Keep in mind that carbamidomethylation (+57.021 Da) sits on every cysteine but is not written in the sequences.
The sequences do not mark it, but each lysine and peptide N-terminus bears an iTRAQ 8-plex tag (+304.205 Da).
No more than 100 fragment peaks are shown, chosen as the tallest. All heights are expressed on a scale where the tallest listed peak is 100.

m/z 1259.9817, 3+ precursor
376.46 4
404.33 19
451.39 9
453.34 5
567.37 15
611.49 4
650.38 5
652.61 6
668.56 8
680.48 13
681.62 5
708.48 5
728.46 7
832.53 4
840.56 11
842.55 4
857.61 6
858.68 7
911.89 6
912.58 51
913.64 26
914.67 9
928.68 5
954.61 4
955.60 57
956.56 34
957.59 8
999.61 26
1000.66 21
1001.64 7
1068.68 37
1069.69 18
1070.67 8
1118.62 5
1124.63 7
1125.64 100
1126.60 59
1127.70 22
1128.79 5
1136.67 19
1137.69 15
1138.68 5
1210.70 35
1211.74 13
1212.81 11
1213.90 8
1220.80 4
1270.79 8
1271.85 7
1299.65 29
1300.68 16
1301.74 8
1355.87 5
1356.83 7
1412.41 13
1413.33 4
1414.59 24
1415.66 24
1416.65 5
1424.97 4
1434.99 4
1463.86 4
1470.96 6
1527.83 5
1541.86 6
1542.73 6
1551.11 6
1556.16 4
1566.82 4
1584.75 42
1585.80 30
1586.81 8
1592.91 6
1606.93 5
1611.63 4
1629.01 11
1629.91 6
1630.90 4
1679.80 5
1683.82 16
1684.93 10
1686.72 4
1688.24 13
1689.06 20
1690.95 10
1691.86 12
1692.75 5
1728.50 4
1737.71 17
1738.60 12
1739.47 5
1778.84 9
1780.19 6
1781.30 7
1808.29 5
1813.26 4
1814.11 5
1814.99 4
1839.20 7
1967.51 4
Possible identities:
1) VYLCDIGIPQQVFQEVGIDYHSPFGCK, 99%
Elemental formula: C158[13C]14H261N41[15N]2O48S2
Intensity explained: 68%
Observed mass: 3776.923 Da
Matched peaks: 1125.64 b7, 1126.60 b7 iso1, 955.60 b5, 912.58 y5, 1584.75 y11, 1068.68 b6, 1210.70 a8, 956.56 b5 iso1, 1585.80 y11 iso1, 1299.65 y8, 913.64 y5 iso1, 999.61 y6, 1415.66 y9 iso1, 1414.59 y9, 1000.66 y6 iso1, 404.33 b1, 1136.67 y7, 1069.69 b6 iso1, 1300.68 y8 iso1, 1683.82 y12, 567.37 b2, 1137.69 y7 iso1, 1688.24 y26²⁺, 680.48 b3, 1412.41 y22²⁺, 1691.86 b12 iso1, 840.56 b4, 1690.95 b12, 1684.93 y12 iso1, 451.39 y1, 668.56 y3 or b9²⁺, 1270.79 y19²⁺, 681.62 b3 iso1, 1527.83 y10, 1355.87 y21²⁺, 1118.62 y7-H2O, 1463.86 b10, 842.55 y12²⁺, 1566.82 y11-H2O, 1220.80 b8-H2O, 611.49 y2

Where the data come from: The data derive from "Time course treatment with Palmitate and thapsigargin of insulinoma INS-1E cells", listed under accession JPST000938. The sample was prepared from Rattus rattus. Sample details: material: INS-1E insulinoma cells; strain: INS-1E. Protease for the digest: trypsin. Spectra were acquired by CID fragmentation; the instrument was LTQ Orbitrap Velos. Fragment m/z values are accurate only to about 0.5.